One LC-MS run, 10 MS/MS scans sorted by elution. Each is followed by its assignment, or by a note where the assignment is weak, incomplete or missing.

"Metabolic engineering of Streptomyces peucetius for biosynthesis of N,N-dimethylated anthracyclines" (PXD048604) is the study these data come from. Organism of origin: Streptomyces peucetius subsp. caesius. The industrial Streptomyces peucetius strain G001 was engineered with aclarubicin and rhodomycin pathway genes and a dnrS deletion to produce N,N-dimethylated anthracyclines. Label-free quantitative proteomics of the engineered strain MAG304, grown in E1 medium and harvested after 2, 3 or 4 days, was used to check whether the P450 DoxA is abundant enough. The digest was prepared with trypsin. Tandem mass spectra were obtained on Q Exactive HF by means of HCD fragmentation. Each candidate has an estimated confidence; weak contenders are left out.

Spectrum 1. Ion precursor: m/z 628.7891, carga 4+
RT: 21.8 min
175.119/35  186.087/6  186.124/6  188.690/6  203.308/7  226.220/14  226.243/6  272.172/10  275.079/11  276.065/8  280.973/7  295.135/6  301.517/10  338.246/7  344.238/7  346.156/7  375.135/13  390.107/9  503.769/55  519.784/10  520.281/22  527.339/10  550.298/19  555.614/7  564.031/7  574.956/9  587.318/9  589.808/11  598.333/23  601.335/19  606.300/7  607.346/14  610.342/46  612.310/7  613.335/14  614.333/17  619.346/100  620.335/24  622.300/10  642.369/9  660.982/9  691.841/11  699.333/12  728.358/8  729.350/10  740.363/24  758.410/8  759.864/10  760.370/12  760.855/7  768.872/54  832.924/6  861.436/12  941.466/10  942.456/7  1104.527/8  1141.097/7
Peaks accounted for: y1 +R 175.119, y8²⁺ 503.769, y12²⁺ 691.841, y13²⁺ +P 740.363, y14²⁺ +G 768.872, y15²⁺ +K 832.924, y15³⁺ 555.614, y16²⁺ +G 861.436, y17²⁺ +C[Carbamidomethyl] 941.466, y18³⁺ +V 660.982, y19³⁺ +D 699.333, y9-NH3 1104.527, y14-H2O²⁺ 759.864, y14-NH3²⁺ 760.370, C[Carbamidomethyl]GK internal 346.156, C[Carbamidomethyl]DV internal 375.135, NC[Carbamidomethyl]D internal 390.107
Peptide call: AANC[Carbamidomethyl]DVC[Carbamidomethyl]GKGPGFGN[Deamidated]NISHSHRR (80%); alternatively AANC[Carbamidomethyl]DVC[Carbamidomethyl]GKGPGFGNN[Deamidated]ISHSHRR (5%)
The peaks do not settle the modification site.

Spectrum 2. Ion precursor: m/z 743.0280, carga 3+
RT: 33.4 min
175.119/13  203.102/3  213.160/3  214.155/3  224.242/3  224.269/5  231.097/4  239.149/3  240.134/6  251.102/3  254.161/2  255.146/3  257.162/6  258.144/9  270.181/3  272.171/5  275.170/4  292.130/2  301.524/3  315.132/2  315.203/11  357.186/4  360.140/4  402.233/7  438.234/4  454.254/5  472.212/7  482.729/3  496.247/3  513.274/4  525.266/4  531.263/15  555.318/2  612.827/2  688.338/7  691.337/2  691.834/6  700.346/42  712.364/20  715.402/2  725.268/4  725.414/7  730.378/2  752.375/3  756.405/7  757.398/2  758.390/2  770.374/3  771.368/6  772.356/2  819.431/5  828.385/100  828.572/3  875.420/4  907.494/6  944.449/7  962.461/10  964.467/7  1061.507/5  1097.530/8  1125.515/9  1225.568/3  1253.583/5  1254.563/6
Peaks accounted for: y2 +QK 275.170, y3 +Y 438.234, y4 +S 525.266, y5 +Y 688.338, y11²⁺ 700.346, b4 513.274, b6²⁺ +AE 357.186, b7 +D 828.385, b13²⁺ 770.374, y2-H2O 257.162, y2-NH3 258.144, y11-H2O²⁺ 691.337, y11-NH3²⁺ 691.834, b4-NH3 496.247, a2 214.155, ET-CO internal 203.102, ET internal 231.097, YS internal 251.102, PR internal 254.161, YQ internal 292.130, DRAE internal 472.212, PRETLD internal 712.364
Peptide call: [Carbamidomethyl]-ALDRAEDPRETLDYSYQK (35%); alternatively anything else (65%)

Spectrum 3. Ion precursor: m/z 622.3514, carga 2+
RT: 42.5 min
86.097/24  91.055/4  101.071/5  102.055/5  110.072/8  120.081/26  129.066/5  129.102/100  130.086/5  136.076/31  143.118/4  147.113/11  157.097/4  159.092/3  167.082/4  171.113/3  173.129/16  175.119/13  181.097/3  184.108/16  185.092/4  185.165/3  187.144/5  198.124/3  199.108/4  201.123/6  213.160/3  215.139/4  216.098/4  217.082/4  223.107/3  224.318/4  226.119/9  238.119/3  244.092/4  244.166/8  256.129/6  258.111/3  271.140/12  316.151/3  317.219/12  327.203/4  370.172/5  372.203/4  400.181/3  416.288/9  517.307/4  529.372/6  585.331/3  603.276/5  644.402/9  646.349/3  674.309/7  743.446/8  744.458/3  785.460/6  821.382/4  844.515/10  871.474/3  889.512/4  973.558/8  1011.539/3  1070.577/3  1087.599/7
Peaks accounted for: y1 +K 147.113, y3 +GI 317.219, y4 +V 416.288, y5 +I 529.372, y6 +D 644.402, y8 +TV 844.515, y9 +E 973.558, y10 +N 1087.599, b1 +[Carbamidomethyl]-V 157.097, b2 +N 271.140, b3 +E 400.181, y1-NH3 130.086, y10-NH3 1070.577, a1 129.102, GI-CO internal 143.118, GI internal 171.113, TV-CO internal 173.129, IV-CO internal 185.165, TV internal 201.123, IV internal 213.160, NE-CO internal 216.098, NE internal 244.092, TVD internal 316.151, imm. L/I 86.097, imm. E 102.055
Peptide call: [Carbamidomethyl]-VNETVDIVGIK (90%)

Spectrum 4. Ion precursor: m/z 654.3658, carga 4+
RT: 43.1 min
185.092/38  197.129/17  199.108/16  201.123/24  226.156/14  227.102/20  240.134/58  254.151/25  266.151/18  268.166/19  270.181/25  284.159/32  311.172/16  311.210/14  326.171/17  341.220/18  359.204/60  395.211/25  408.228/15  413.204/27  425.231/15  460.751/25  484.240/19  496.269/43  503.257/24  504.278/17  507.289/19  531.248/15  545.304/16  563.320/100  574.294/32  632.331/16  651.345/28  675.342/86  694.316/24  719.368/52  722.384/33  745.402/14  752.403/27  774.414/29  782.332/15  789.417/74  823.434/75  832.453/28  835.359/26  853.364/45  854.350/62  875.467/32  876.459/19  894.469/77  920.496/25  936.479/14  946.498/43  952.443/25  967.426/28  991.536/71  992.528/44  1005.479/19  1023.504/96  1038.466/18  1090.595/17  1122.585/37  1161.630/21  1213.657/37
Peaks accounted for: y4 503.257, y5 +A 574.294, y6 +T 675.342, y7 +V 774.414, y8 +T 875.467, y9 +A 946.498, y12 +PAV 1213.657, b7 752.403, b8²⁺ +P 425.231, b9 +A 920.496, b9²⁺ 460.751, b10 +A 991.536, b10²⁺ 496.269, b11 +V 1090.595, b12 +A 1161.630, APA internal 240.134, VAP internal 268.166, APAA internal 311.172, PAAVAP internal 507.289
Peptide call: AVQRPEAPAAVAPAAPAVATVTAQAER at M+1 (90%)

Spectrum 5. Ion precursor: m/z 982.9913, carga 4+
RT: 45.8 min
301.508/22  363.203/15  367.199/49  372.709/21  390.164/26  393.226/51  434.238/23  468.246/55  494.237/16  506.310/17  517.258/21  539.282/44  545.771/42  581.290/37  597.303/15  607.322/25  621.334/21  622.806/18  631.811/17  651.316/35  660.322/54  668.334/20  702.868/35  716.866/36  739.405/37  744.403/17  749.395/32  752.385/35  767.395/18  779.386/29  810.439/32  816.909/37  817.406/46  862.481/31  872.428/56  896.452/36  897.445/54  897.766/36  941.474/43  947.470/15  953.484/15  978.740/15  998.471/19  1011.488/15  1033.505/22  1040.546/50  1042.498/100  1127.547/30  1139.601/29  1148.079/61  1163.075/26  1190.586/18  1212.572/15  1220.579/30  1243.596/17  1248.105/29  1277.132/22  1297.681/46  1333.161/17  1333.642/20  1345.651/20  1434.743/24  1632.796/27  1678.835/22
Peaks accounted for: y3 +YGK 367.199, y4 +T 468.246, y5 +A 539.282, y7 +SI 739.405, y8 +A 810.439, y9 +M 941.474, y10 +V 1040.546, y11 +V 1139.601, y13 +GT 1297.681, y14 +H 1434.743, y16 +DE 1678.835, y18²⁺ +VK 953.484, y21²⁺ +PYE 1148.079, y22²⁺ +E 1212.572, y23²⁺ +A 1248.105, y25²⁺ +GI 1333.161, b3 +KAY 363.203, b4 +A 434.238, b5 +Y 597.303, b6 +A 668.334, b7 +V 767.395, b8 +E 896.452, b9 +H 1033.505, b9²⁺ 517.258, b10²⁺ +G 545.771, b11²⁺ +A 581.290, b12²⁺ +T 631.811, b13²⁺ +G 660.322, b14²⁺ +I 716.866, b15²⁺ +A 752.385, b16 +E 1632.796, b16²⁺ 816.909, b19²⁺ +PYE 1011.488, b6-NH3 651.316, b7-H2O 749.395, b12-H2O²⁺ 622.806, EPY internal 390.164, b16²⁺ 13C 817.406
Peptide call: KAYAYAVEHGATGIAEPYEVKDEHGTVVMASIATYGK at M+2 (99%)

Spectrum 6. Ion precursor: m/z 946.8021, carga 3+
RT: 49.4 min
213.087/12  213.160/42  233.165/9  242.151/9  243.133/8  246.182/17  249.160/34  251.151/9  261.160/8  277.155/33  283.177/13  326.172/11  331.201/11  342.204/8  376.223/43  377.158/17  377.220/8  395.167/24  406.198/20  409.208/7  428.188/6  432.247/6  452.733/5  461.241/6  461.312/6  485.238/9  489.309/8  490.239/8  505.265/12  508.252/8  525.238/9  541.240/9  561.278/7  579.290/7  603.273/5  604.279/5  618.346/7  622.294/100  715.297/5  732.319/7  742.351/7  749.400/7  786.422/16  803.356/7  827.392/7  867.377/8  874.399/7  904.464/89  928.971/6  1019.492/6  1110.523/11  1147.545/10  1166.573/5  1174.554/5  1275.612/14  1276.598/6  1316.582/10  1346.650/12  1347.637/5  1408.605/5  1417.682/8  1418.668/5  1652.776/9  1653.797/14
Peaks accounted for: y5 428.188, y6 +P 525.238, y7 +P 622.294, y10 +PGK 904.464, y10²⁺ 452.733, y11 +D 1019.492, y13 +GA 1147.545, y15 +GA 1275.612, y16 +A 1346.650, y17 +A 1417.682, y24²⁺ 1110.523, b2 +VI 213.160, b3 +Y 376.223, b4 +L 489.309, b5 +E 618.346, y7-H2O 604.279, a4 461.312, PD internal 213.087, LE internal 243.133, IY-CO internal 249.160, IY internal 277.155, PGK internal 283.177, PDI internal 326.172, YLE internal 406.198, PDIYNE internal 732.319
Peptide call: VIYLEPDIYNEAAAGAGADPGKPPGGSAH at M+1 (90%)

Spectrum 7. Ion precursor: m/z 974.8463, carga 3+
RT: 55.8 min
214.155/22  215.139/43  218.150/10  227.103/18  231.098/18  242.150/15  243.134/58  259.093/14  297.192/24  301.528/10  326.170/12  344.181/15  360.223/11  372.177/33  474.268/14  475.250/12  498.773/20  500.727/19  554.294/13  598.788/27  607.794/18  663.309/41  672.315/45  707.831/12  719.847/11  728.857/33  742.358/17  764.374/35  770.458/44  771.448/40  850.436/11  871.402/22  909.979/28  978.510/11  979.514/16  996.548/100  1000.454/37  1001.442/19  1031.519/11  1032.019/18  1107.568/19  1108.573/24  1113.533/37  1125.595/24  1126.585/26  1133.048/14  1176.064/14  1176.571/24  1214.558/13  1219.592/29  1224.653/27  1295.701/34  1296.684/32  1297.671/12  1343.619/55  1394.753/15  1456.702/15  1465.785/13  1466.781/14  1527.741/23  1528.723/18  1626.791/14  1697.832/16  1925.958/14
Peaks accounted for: y2 +AK 218.150, y4 +AA 360.223, y5 +N 474.268, y8 +PAK 770.458, y10 +PE 996.548, y10²⁺ 498.773, y11 +E 1125.595, y12 +V 1224.653, y13 +A 1295.701, y14 +V 1394.753, y15 +A 1465.785, b7 742.358, b8 +E 871.402, b9 +E 1000.454, b9²⁺ 500.727, b10 +I 1113.533, b11 +T 1214.558, b11²⁺ 607.794, b12 +E 1343.619, b12²⁺ 672.315, b13 +I 1456.702, b13²⁺ 728.857, b14 +A 1527.741, b14²⁺ 764.374, b15 +V 1626.791, b16 +A 1697.832, b18 +VE 1925.958, y10-NH3 979.514, y11-H2O 1107.568, y11-NH3 1108.573, y11-H2O²⁺ 554.294, b11-H2O²⁺ 598.788, b12-H2O²⁺ 663.309, b13-H2O²⁺ 719.847, IT internal 215.139, EP internal 227.103, TE internal 231.098, AVA internal 242.150, EI internal 243.134, EE internal 259.093, PAK internal 297.192, VEP internal 326.170, EIT internal 344.181, EEI internal 372.177, y15 13C 1466.781
Peptide call: AWRGEAAEEITEIAVAVEPEPAKNAAAK at M+1 (99%)

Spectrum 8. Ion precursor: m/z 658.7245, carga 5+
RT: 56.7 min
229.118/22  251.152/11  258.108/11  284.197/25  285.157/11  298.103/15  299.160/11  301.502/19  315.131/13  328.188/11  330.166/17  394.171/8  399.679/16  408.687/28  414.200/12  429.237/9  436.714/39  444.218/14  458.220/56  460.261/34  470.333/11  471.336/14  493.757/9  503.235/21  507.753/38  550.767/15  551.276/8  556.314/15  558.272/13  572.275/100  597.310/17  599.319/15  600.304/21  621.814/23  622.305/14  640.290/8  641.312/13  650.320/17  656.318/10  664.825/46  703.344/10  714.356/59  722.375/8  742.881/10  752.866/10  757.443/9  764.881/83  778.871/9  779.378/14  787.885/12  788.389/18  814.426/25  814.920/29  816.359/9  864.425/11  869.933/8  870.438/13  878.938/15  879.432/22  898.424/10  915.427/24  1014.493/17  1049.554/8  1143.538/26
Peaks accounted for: y5 641.312, y6²⁺ +W 414.200, y7 +A 898.424, y15²⁺ 878.938, b5 558.272, b11 1143.538, y12-NH3²⁺ 764.881, y15-H2O²⁺ 869.933, y15-NH3²⁺ 870.438, y15²⁺ 13C 879.432
Peptide call: MVEPTVSAAEQELFGGPLRYNTAWAEHER at M+1 (60%); alternatively anything else (40%)

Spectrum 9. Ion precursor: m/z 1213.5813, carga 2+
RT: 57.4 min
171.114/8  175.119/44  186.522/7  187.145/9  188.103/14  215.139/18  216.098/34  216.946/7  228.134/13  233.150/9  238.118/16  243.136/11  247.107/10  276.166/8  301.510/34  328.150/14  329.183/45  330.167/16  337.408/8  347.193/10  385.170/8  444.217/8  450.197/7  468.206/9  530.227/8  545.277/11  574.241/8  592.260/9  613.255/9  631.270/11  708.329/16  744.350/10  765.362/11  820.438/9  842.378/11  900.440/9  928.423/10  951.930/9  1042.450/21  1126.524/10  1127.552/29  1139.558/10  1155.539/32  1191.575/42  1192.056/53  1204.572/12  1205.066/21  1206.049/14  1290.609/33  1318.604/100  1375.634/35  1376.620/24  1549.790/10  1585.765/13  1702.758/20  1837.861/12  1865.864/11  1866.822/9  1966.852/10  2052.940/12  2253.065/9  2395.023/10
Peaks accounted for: y2 +TL 233.150, y3 +N 347.193, b4 444.217, b5 +T 545.277, b6 +Y 708.329, b7 +G 765.362, b8 +Y 928.423, b9 +N 1042.450, b10 +L 1155.539, b11 +Y 1318.604, b12 +G 1375.634, b15 +PTE 1702.758, b16 +Y 1865.864, b17 +T 1966.852, y2-H2O 215.139, y3-H2O 329.183, y3-NH3 330.167, y20-NH3 2253.065, a10 1127.552, a11 1290.609, p-H2O²⁺ 1204.572, p-NH3²⁺ 1205.066, NT-CO internal 188.103, NT internal 216.098, NL internal 228.134, PTE internal 328.150, GPTE internal 385.170, PTEYT internal 592.260
Peptide call: RTEGTYGYNLYGPTEYTINTL (99%)

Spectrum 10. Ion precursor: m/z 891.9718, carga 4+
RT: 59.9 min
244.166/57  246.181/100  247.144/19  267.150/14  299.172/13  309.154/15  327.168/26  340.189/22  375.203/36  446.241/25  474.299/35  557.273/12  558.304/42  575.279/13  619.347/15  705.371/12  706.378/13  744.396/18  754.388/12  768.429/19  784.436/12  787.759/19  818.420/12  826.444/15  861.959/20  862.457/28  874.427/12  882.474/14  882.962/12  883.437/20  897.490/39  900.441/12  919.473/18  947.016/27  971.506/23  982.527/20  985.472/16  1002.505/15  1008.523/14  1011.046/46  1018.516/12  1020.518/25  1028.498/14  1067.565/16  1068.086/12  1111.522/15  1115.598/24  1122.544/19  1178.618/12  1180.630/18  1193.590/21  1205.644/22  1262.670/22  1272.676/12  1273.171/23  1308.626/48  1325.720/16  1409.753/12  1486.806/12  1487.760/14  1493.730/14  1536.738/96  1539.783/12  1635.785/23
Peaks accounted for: y2 +PK 244.166, y12 1205.644, y13 +G 1262.670, y14 +F 1409.753, y14²⁺ 705.371, y16²⁺ +LE 826.444, y17²⁺ +A 861.959, y18²⁺ +A 897.490, y19²⁺ +V 947.016, y20²⁺ +A 982.527, y21²⁺ +G 1011.046, y24²⁺ +PEI 1180.630, y26²⁺ +PS 1272.676, y27³⁺ +T 882.474, b2 +FV 247.144, b3 +Q 375.203, b4 +A 446.241, b8 919.473, b9 +T 1020.518, y8-H2O 768.429, b7-H2O 754.388, b9-H2O 1002.505, VQA internal 299.172, PQT-H2O internal 309.154, PQT internal 327.168, PEI internal 340.189, PQTFT internal 575.279, y17²⁺ 13C 862.457, y26²⁺ 13C 1273.171
Peptide call: FVQAPQTFTPSPEIGAVAALEFGPHGKVTAAAEPK at M+1 (90%)